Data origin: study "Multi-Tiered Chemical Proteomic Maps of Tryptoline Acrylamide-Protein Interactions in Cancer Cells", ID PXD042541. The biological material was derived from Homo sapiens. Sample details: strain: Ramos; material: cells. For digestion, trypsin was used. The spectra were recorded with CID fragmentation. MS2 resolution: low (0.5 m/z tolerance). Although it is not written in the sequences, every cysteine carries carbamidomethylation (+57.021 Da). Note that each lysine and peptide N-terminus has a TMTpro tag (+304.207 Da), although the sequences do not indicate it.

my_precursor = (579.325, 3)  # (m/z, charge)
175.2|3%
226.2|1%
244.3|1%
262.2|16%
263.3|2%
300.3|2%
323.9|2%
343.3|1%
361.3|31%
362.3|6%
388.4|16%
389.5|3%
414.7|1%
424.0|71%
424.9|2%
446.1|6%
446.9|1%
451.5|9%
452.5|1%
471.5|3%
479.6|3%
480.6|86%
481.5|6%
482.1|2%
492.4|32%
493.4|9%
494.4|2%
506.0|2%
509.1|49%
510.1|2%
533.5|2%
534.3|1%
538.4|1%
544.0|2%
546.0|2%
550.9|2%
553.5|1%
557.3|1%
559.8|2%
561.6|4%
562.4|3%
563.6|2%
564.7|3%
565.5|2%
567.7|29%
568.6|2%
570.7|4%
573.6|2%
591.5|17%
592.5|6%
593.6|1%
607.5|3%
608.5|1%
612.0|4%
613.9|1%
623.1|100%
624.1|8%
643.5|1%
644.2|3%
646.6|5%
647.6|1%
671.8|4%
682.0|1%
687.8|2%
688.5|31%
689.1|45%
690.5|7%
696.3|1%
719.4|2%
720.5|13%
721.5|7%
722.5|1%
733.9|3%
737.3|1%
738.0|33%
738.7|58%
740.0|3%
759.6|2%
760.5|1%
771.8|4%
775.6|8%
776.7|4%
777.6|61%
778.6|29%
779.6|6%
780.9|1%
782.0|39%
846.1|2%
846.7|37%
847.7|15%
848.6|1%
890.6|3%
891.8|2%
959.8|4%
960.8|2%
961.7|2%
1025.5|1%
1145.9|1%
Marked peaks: 175.2 is y1; 262.2 is y2; 361.3 is y3; 362.3 is y3 13C; 388.4 is b4++; 424.0 is b5++; 446.1 is y8++; 471.5 is b6-H2O++; 480.6 is b6++; 492.4 is y4; 493.4 is y4 13C; 509.1 is b7++; 591.5 is y5; 592.5 is y5 13C; 623.1 is b9++; 646.6 is b3; 647.6 is b3 13C; 688.5 is b10++; 720.5 is y6; 721.5 is y6 13C; 738.0 is b11++; 775.6 is b4; 776.7 is b4 13C; 777.6 is y7; 778.6 is y7 13C; 846.7 is b5; 847.7 is b5 13C; 890.6 is y8; 891.8 is y8 13C; 959.8 is b6; 960.8 is b6 13C
Putative IDs:
1) EVLEALGEVMVSR: 99%
PTMs: only the fixed ones
Elemental formula: C69[13C]7H131N17[15N]2O24S
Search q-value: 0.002
Protein match: ATP-binding cassette sub-family F member 1 (ABCF1, Q8NE71)
Location: 830-842
Species: Homo sapiens
Residues whose order the peaks leave open: E1-L3